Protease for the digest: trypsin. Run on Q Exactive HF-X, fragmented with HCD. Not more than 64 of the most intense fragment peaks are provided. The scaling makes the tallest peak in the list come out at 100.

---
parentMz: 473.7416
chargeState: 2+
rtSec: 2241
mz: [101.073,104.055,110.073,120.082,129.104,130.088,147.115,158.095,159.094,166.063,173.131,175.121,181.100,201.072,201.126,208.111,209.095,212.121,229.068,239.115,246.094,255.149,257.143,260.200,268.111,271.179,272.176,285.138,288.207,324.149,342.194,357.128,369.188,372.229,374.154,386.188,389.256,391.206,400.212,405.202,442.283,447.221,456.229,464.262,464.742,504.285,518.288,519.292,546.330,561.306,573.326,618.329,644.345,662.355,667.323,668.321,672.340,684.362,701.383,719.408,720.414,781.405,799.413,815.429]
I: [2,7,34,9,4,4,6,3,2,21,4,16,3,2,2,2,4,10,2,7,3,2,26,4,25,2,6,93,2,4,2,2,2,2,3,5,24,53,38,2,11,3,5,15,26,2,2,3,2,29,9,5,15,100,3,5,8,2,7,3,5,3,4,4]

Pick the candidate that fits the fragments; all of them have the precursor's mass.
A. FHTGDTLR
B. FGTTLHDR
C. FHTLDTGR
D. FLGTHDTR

The peptide is FHTGDTLR (A).

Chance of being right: 0.90
Interpreted peaks: H immonium = 110.073, F immonium = 120.082, y1-NH3 = 158.095, y1 = 175.121, internal-HT = 239.115, a2 = 257.143, y2-NH3 = 271.179, b2 = 285.138, y2 = 288.207, y3-NH3 = 372.229, b3 = 386.188, y3 = 389.256, y7-H2O++ = 391.206, y7++ = 400.212, precursor-H2O++ = 464.742, y4 = 504.285, y5 = 561.306, y6-H2O = 644.345, y6 = 662.355, y7-H2O = 781.405, y7 = 799.413